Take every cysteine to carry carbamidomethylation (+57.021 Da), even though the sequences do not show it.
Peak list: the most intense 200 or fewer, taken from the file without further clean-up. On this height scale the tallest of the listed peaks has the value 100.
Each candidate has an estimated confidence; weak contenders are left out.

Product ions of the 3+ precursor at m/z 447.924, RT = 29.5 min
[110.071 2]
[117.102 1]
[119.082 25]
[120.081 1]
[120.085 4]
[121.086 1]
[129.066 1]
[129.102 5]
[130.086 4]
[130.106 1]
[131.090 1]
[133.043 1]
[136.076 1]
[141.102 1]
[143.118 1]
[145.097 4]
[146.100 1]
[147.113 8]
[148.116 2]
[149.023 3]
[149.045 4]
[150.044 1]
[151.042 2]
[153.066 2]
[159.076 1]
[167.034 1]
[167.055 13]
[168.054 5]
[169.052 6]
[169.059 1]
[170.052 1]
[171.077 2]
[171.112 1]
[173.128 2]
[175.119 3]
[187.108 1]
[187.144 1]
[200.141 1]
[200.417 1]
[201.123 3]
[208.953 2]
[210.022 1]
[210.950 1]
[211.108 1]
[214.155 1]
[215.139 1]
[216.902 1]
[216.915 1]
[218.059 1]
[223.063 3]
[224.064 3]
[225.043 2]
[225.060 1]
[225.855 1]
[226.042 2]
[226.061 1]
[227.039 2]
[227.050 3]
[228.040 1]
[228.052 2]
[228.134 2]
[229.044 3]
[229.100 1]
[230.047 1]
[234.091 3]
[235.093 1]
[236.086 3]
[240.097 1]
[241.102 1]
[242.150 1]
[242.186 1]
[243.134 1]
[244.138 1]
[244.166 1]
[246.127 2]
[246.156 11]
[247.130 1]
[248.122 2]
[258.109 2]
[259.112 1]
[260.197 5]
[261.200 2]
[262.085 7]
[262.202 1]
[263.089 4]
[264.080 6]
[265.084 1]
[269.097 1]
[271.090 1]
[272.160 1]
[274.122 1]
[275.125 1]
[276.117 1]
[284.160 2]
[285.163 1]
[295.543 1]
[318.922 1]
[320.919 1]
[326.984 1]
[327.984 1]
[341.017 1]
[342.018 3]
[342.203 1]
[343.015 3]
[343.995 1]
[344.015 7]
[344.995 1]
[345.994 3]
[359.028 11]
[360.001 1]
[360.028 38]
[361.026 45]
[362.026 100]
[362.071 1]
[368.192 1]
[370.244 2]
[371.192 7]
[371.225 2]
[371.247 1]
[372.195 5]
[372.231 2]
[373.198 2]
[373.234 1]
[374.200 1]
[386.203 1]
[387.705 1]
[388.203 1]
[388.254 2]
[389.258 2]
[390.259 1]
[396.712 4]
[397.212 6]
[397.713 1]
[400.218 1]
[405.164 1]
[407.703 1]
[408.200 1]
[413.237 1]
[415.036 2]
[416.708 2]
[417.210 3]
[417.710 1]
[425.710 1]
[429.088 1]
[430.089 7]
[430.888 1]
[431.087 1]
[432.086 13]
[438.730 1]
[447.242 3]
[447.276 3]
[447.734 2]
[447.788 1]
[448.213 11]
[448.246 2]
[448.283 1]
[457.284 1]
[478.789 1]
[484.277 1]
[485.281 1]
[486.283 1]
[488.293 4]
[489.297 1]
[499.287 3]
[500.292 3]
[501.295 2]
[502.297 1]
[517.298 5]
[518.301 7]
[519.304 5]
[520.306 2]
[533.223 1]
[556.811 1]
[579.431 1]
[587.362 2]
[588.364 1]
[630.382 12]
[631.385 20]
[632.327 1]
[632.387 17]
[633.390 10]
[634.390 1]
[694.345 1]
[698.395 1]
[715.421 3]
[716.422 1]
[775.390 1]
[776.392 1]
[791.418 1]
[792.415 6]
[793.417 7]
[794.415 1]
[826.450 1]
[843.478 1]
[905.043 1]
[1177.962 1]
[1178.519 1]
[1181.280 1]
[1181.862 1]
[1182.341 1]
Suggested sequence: VQSALQQVK(gg)AR (0.90)
Mods: a diglycine remnant of ubiquitin on K9
Molecular formula: C56H100N20O18
Calculated monoisotopic mass: 1340.7524 Da
Explained intensity: 5%
Protein: glutamine--fructose-6-phosphate transaminase (isomerizing) (A0A0F7SME7)
Position in protein: 613-623
Protein's organism: Phaffia rhodozyma
Observed mass: 1340.750 Da
Residues whose order the peaks leave open: V1-Q2, S3-A4
Annotation: 246.156 = y2; 488.293 = y3; 175.119 = y1; 715.421 = y5; 499.287 = b5; 587.362 = y4; 228.134 = b2; 843.478 = y6; 826.450 = y6-NH3; 211.108 = b2-NH3; 386.203 = b4; 200.141 = a2; 368.192 = b4-H2O; 588.364 = y4 isotope; 698.395 = y5-NH3; 478.789 = y7++; 489.297 = y3 isotope; 716.422 = y5 isotope

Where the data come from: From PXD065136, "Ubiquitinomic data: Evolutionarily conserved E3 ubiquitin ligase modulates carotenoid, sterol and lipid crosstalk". Material from Phaffia rhodozyma was analysed. Conditions of this sample: strain: CBS 6938; genotype: wild type; material: cells; time: 12 h culture; extract: K-ε-GG ubiquitin remnant peptide enrichment. Proteins were digested with trypsin. The mass spectrometer used was Q Exactive HF-X, with HCD as the fragmentation method.